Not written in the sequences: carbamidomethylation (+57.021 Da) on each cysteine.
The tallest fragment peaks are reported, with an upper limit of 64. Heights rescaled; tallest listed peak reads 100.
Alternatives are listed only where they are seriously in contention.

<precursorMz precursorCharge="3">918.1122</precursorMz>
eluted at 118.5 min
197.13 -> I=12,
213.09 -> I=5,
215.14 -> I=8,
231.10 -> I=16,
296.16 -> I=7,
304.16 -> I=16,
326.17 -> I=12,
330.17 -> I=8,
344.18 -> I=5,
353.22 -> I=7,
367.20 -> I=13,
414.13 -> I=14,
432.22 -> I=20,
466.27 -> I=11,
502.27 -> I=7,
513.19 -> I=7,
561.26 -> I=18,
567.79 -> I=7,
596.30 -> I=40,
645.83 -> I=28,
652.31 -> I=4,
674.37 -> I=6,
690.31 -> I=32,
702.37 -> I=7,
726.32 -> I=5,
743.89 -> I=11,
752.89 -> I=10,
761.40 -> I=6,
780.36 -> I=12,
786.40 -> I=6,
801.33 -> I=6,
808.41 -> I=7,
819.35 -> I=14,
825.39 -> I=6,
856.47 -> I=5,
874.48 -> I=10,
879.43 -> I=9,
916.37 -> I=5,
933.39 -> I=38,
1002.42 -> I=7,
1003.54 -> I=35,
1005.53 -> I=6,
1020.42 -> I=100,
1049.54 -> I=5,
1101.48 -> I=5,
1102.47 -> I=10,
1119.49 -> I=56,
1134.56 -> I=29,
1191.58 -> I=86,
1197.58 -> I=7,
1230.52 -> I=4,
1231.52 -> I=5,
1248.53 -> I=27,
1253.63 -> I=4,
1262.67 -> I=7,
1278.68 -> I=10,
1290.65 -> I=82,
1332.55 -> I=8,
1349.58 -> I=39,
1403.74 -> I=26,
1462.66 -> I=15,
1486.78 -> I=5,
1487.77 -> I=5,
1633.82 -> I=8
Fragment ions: 1020.42 -> y8; 1191.58 -> b12; 1290.65 -> b13; 1119.49 -> y9; 596.30 -> b12^2+; 1349.58 -> y11; 933.39 -> y7; 690.31 -> y5; 1134.56 -> b11; 645.83 -> b13^2+; 1248.53 -> y10; 1403.74 -> b14; 432.22 -> y3; 561.26 -> y4; 231.10 -> int(TE); 304.16 -> y2; 1462.66 -> y12; 819.35 -> y6; 367.20 -> b4; 197.13 -> a2; 326.17 -> int(LTE-H2O); 466.27 -> b5; 743.89 -> b15-H2O^2+; 874.48 -> b9; 1102.47 -> y9-NH3; 752.89 -> b15^2+; 215.14 -> int(LT); 330.17 -> int(SLE); 1633.82 -> b16; 1332.55 -> y11-NH3; 808.41 -> b16-H2O^2+; 296.16 -> b3; 1002.42 -> y8-H2O; 567.79 -> b11^2+; 702.37 -> b14^2+; 502.27 -> b10^2+; 674.37 -> b7; 801.33 -> y6-H2O; 761.40 -> b8; 856.47 -> b9-H2O; 1487.77 -> b15-NH3; 1231.52 -> y10-NH3; 1486.78 -> b15-H2O; 1101.48 -> y9-H2O; 213.09 -> int(TE-H2O); 344.18 -> int(LTE); 916.37 -> y7-NH3; 1230.52 -> y10-H2O
Candidate: [-17.0265]-QLAAVAHSLEMGVLTEVSNEEEQER
Chance of being right: 0.99
PTMs: cyclisation to pyroglutamate on the N-terminus; Mass error: +4.6 ppm; Matched intensity: 86%; Bonds covered: 20 of 24; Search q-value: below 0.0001; Species: Escherichia coli; Neutral mass: 2751.315 Da; Residues the ladder does not order: Q1-A3, A6-H7, E24-R25

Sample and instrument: The sample analysed here came from Escherichia coli. Benchmark for protein-based stable isotope probing (Protein-SIP) algorithms. Escherichia coli was grown to near-complete labeling on M9 glucose in which 1% or 10% of the glucose was single-carbon (13C2) or fully labeled (13C1-6) 13C glucose, in triplicate cultures. Labeled cells were then mixed with unlabeled cells at fixed ratios (50% to 99% unlabeled) to test quantification of partial labeling. The sample: strain: K-12; material: cell pellet; medium: M9 minimal medium with glucose. Digestion was done with trypsin. The spectra come from Q Exactive Plus, and fragmentation was by HCD.